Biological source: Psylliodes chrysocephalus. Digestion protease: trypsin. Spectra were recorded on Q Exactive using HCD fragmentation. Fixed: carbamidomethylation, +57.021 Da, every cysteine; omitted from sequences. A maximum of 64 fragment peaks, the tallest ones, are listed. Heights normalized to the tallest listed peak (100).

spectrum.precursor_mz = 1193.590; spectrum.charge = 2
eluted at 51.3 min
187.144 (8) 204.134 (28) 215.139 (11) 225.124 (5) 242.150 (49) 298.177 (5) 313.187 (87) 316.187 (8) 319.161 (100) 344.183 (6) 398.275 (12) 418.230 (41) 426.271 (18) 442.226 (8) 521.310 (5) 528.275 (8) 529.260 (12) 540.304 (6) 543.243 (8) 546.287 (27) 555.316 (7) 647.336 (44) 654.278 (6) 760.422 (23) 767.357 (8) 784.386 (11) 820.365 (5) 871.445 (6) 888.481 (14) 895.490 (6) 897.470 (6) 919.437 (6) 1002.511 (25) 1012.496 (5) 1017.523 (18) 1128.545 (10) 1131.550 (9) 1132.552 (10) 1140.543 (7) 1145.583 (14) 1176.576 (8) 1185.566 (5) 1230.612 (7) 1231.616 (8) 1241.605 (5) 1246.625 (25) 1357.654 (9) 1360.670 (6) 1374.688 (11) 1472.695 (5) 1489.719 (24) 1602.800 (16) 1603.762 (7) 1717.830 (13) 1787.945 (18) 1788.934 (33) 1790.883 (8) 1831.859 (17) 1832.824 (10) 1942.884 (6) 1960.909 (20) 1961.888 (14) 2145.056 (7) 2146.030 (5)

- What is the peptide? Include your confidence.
  IQAIENDLDQTQEQLTQVN[+0.9840]GK (99%)

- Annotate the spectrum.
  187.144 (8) [internal-LT-28] 204.134 (28) [y2] 215.139 (11) [internal-LT] 225.124 (5) [b2-17] 242.150 (49) [b2] 298.177 (5) [unassigned] 313.187 (87) [b3] 316.187 (8) [unassigned] 319.161 (100) [y3] 344.183 (6) [unassigned] 398.275 (12) [a4] 418.230 (41) [y4] 426.271 (18) [b4] 442.226 (8) [unassigned] 521.310 (5) [unassigned] 528.275 (8) [unassigned] 529.260 (12) [y5-17] 540.304 (6) [unassigned] 543.243 (8) [unassigned] 546.287 (27) [y5] 555.316 (7) [b5] 647.336 (44) [y6] 654.278 (6) [unassigned] 760.422 (23) [y7] 767.357 (8) [b7-17] 784.386 (11) [b7] 820.365 (5) [unassigned] 871.445 (6) [y8-17] 888.481 (14) [y8] 895.490 (6) [unassigned] 897.470 (6) [b8] 919.437 (6) [unassigned] 1002.511 (25) [unassigned] 1012.496 (5) [b9] 1017.523 (18) [y9] 1128.545 (10) [y10-17] 1131.550 (9) [unassigned] 1132.552 (10) [unassigned] 1140.543 (7) [b10] 1145.583 (14) [y10] 1176.576 (8) [unassigned] 1185.566 (5) [unassigned] 1230.612 (7) [unassigned] 1231.616 (8) [unassigned] 1241.605 (5) [b11] 1246.625 (25) [y11] 1357.654 (9) [y12-17] 1360.670 (6) [unassigned] 1374.688 (11) [y12] 1472.695 (5) [y13-17] 1489.719 (24) [y13] 1602.800 (16) [y14] 1603.762 (7) [unassigned] 1717.830 (13) [y15] 1787.945 (18) [unassigned] 1788.934 (33) [unassigned] 1790.883 (8) [unassigned] 1831.859 (17) [y16] 1832.824 (10) [unassigned] 1942.884 (6) [y17-18] 1960.909 (20) [y17] 1961.888 (14) [unassigned] 2145.056 (7) [y19] 2146.030 (5) [unassigned]

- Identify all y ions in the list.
  y2, y3, y4, y5, y6, y7, y8, y9, y10, y11, y12, y13, y14, y15, y16, y17 and y19.

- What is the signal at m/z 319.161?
  m/z 319.161 is due to y3, that is, the last 3 residues (NGK), charge 1+.

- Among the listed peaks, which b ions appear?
  b2, b3, b4, b5, b7, b8, b9, b10 and b11.